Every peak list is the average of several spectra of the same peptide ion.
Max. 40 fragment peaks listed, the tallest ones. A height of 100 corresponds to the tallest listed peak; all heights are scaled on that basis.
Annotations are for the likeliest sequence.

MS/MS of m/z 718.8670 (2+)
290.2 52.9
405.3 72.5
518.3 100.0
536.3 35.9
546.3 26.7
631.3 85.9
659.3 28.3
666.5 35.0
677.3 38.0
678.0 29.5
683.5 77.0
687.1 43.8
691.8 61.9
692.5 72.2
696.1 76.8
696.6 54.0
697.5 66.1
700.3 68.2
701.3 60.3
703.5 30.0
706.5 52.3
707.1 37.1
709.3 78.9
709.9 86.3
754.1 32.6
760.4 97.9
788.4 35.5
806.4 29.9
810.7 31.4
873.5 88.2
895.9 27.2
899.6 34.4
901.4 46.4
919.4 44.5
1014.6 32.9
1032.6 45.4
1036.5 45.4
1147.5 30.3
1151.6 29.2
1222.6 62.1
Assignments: 518.3 = y4; 760.4 = y6; 873.5 = y7; 709.9 = parent-H2O++; 631.3 = y5; 405.3 = y3; 1222.6 = y10; 290.2 = y2; 1032.6 = b9; 1036.5 = y8; 919.4 = b8; 677.3 = b6; 536.3 = a5; 788.4 = b7-H2O; 1014.6 = b9-H2O; 1147.5 = b10; 806.4 = b7; 1151.6 = y9; 659.3 = b6-H2O; 546.3 = b5-H2O
ID: LTADYLEILDDR
Chance of being right: 99%
Other possibilities: n/a
Formula: C63H101N15O23
Source protein: Phosphatidylinositol 4-kinase pik1 (pik1, Q10366)
Protein positions: 748-759

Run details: In terms of species, the sample is from Schizosaccharomyces pombe. Tandem mass spectra were obtained by CID. Fragments were measured at unit resolution, so match them within 0.5 m/z.